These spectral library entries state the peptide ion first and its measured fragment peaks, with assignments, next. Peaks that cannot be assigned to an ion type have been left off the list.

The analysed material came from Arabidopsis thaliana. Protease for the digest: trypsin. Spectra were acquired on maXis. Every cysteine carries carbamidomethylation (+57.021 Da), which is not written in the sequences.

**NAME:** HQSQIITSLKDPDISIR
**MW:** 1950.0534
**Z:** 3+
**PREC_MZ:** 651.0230
mz  rel. int.  label
266.122  190  b2
375.235  151  y3
395.710  136  b7-H2O++
488.318  281  y4
594.297  263  b5
700.397  1000  y6
815.422  591  y7
843.469  146  y15++
878.437  112  b8-NH3
895.462  134  b8
907.498  302  y16++
$$$$
Estimated confidence: confident, 99%